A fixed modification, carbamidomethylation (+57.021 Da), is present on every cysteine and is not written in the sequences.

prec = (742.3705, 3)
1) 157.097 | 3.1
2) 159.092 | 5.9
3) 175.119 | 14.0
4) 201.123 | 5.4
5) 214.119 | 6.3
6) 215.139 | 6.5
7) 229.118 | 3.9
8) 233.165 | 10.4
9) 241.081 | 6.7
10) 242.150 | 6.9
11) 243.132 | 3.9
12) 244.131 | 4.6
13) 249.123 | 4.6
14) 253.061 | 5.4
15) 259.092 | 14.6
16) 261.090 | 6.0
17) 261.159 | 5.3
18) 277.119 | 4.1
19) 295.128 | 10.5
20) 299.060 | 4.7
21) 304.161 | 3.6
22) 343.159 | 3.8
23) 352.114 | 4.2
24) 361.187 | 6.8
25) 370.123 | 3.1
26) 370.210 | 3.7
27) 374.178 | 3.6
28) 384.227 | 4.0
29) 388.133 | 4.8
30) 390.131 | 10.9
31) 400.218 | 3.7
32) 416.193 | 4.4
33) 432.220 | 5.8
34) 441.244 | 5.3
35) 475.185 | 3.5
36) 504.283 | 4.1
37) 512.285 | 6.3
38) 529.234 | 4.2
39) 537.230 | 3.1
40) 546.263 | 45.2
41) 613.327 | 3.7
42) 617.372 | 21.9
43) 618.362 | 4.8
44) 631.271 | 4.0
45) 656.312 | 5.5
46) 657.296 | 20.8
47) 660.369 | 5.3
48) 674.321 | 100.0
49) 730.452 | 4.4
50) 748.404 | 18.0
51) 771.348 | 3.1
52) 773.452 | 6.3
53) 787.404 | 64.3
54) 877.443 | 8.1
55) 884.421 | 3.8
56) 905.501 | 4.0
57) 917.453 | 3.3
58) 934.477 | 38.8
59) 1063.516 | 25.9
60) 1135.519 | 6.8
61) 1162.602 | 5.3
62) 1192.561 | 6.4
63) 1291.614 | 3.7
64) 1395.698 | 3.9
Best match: (carb)-IKDFLLMEEEFIQNQER
Certainty: 80%
Neutral mass: 2224.090 Da
Assignments: 157.097 [b1]; 175.119 [y1]; 233.165 [internal FL-CO]; 241.081 [internal EE-H2O]; 242.150 [internal IQ]; 244.131 [internal KD]; 249.123 [internal EF-CO]; 259.092 [internal EE]; 261.090 [internal ME]; 261.159 [internal FL]; 277.119 [internal EF]; 304.161 [y2]; 370.123 [internal EEE-H2O]; 388.133 [internal EEE]; 390.131 [internal MEE]; 400.218 [b3]; 432.220 [y3]; 504.283 [internal KDFL]; 529.234 [y4-NH3]; 546.263 [y4]; 656.312 [y5-H2O]; 657.296 [y5-NH3]; 660.369 [b5]; 674.321 [y5]; 773.452 [b6]; 787.404 [y6]; 917.453 [y7-NH3]; 934.477 [y7]; 1063.516 [y8]; 1192.561 [y9]; 1291.614 [b10]

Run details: Species: Nematostella vectensis. The protease used was trypsin. Note that the instrument was Q Exactive. Multiply charged fragments may be listed at their singly charged m/z, since the data were charge-deconvoluted.